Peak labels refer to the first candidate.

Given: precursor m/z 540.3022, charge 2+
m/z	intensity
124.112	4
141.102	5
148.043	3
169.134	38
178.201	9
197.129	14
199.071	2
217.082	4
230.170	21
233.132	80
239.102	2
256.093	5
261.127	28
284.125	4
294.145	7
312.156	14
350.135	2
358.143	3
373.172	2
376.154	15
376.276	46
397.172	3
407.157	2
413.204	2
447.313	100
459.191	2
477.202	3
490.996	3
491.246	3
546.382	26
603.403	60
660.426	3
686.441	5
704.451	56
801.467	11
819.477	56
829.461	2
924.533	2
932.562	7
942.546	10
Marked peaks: b2-CH4SO (197.129), internal DT-H2O (199.071), internal DT (217.082), tag ion (230.170), a2 (233.132), b2 (261.127), b3-CH4SO (312.156), b3-H2O (358.143), internal DTGV (373.172), b3 (376.154), y1 (376.276), b4-CH4SO (413.204), y2 (447.313), b4-H2O (459.191), b4 (477.202), y3 (546.382), y4 (603.403), y5-H2O (686.441), y5 (704.451), y6-H2O (801.467), y6 (819.477), y7 (932.562)
Interpretation: M[Oxidation]LDTGVAK[TMT6plex], 99%
Modifications: oxidation on M1 and a TMT 6/10/11-plex tag on K8
Chemical formula: C43[13C]4H83N10[15N]O15S
Calculated monoisotopic mass: 1078.5895 Da
Share of listed intensity explained: 84%
Backbone bonds with an ion: 7 of 7
Taxon: Mus musculus
Observed mass: 1078.590 Da

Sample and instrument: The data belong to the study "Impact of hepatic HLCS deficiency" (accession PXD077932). Organism of origin: Mus musculus. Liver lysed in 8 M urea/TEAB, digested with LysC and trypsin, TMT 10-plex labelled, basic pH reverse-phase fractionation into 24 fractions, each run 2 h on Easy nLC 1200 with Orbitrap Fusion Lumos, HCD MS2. Recorded for this sample: run type: fraction series; material: liver; genotype: Hlcs floxed; time: 24 h fasted; tmt mix: eGFP-injected control and iCre-injected Hlcs liver knockout; fraction: 10. The proteins underwent trypsin digestion. Data were collected with HCD fragmentation on Orbitrap Fusion Lumos.